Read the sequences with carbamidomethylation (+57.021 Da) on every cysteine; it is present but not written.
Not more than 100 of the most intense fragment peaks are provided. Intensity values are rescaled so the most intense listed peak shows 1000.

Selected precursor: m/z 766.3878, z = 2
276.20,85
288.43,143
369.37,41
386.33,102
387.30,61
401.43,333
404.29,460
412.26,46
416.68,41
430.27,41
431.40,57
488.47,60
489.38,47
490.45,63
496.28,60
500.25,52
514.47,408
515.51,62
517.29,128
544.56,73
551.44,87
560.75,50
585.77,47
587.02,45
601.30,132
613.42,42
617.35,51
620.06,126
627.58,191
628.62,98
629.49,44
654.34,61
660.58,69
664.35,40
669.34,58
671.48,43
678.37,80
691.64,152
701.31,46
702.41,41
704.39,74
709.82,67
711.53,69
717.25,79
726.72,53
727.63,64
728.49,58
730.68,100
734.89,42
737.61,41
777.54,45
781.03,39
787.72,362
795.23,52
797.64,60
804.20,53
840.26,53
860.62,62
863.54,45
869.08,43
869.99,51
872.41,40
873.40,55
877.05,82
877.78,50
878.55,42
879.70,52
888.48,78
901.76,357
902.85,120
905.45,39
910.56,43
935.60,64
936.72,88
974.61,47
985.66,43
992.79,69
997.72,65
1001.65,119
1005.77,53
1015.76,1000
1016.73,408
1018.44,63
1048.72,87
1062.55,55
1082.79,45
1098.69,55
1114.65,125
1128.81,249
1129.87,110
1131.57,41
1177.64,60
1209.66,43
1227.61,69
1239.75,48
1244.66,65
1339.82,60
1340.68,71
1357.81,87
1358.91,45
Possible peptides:
1) CDQINNCLLLLR (99%)
Modifications: only the fixed ones; Theoretical neutral mass: 1530.7647 Da; Precursor mass error: -2.4 ppm; Intensity explained: 56%; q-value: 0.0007; Organism: Drosophila melanogaster; Residues the ladder does not order: C1-D2
Explained peaks: y_2 (288.43), y_3 (401.43), y_4 (514.47), y_5 (627.58), y_6 (787.72), y_7 (901.76), y_8 (1015.76), y_9 (1128.81), b_2 (276.20), b_3 (404.29), b_4 (517.29), b_7 (905.45), b_9 (1131.57), b_10 (1244.66), b_11 (1357.81), y_8-H2O (997.72), b_3-H2O (386.33), b_4-NH3 (500.25), b_5-H2O (613.42), b_7-NH3 (888.48), b_9-NH3 (1114.65), b_10-NH3 (1227.61), b_11-H2O (1339.82), b_11-NH3 (1340.68), y_4 13C (515.51), y_5 13C (628.62), y_7 13C (902.85), y_8 13C (1016.73), y_9 13C (1129.87), b_11 13C (1358.91)

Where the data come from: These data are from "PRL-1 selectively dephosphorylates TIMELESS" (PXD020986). Sample from Drosophila melanogaster. Experimental condition: strain: S2; material: cells, immunoprecipitated gel band. The proteins were cleaved with trypsin. The fragmentation method was CID, and the measurements were made on LTQ Orbitrap Elite. Fragment masses are of low resolution, good to about 0.5 m/z.